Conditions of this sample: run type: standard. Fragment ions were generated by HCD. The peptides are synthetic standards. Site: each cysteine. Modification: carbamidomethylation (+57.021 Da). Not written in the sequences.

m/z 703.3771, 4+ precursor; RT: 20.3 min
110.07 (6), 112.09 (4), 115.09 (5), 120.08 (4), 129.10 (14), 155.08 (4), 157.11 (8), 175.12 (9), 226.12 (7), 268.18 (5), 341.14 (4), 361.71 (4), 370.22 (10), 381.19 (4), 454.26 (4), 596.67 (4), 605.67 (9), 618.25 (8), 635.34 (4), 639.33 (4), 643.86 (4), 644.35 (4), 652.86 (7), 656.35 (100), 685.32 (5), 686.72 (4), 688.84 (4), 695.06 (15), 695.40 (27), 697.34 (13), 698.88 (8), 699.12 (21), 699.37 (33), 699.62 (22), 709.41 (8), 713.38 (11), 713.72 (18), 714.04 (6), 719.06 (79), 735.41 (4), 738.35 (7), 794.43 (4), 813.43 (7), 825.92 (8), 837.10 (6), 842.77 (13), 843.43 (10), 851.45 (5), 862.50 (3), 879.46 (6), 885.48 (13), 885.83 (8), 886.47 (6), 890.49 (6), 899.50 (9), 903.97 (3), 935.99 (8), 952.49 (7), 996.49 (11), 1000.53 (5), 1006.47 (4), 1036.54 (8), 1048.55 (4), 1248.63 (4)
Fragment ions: immonium R-17 (112.09); PG internal (155.08); y1-18 (157.11); y1 (175.12); PQ internal (226.12); b2-17 (268.18); PQD internal (341.14); b6-17(2+) (361.71); b6(2+) (370.22); b8(2+) (454.26); b18(3+) (605.67); y20(3+) (635.34); y7-17 (639.33); b13-18(2+) (643.86); b13-17(2+) (644.35); b13(2+) (652.86); y7 (656.35); y14-17(2+) (688.84); y14(2+) (697.34); precursor-18(4+) (698.88); precursor-17(4+) (699.12); precursor-17(4+) M+1 (699.37); precursor-17(4+) M+2 (699.62); b14(2+) (709.41); b21(3+) (719.06); y17(2+) (825.92); y26(3+) (842.77); b27(3+) (879.46); y27(3+) (885.48); b8-17 (890.49); b18-17(2+) (899.50); y19(2+) (903.97); y20(2+) (952.49); y10 (996.49); y22(2+) (1036.54)
Possible identities:
  RKPNSRPAPGVGSLPGSRPQDPQGAAGR (fairly confident, 90%)
Modified residues: none
Share of listed intensity explained: 68%
Cleavages seen: 11 of 27
Order not fixed by the main ion series: P3-R6, P7-A8, G10-V11, G12-S13, P15-R18, P19-D21, P22-G27